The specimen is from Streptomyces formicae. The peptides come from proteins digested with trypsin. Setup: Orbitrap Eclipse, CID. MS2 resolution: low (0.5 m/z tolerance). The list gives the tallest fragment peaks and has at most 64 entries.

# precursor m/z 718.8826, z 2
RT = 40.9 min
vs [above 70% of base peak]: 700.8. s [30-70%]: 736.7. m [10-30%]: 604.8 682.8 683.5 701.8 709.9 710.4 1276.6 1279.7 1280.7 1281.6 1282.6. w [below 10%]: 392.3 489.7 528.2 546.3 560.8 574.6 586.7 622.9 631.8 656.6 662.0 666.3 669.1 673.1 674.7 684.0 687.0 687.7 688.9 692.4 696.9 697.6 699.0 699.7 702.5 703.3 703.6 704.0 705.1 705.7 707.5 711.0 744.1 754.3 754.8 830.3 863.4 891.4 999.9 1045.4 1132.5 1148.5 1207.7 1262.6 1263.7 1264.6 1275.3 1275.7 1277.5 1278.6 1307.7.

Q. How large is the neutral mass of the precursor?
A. 1435.751 Da; that is (m/z − 1.00728) times 2.

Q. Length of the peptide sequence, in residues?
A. 10 residues in total.

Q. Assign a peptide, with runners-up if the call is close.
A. [TMTpro]-SNTFHSGLNR - 0.99

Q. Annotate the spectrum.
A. 546.3 = y5 | 666.3 = y6-NH3 | 683.5 = y6 | 709.9 = prec-H2O 2+ | 736.7 = b4-H2O | 754.3 = b4 | 830.3 = y7 | 891.4 = b5 | 1045.4 = y9 | 1262.6 = b9 | 1263.7 = b9 isotope

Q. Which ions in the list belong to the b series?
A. b4, b5 and b9.

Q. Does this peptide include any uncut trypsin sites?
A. No site was missed.

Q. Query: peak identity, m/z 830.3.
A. The annotation at m/z 830.3 is y7, which stands for the last 7 residues (FHSGLNR), charge 1+.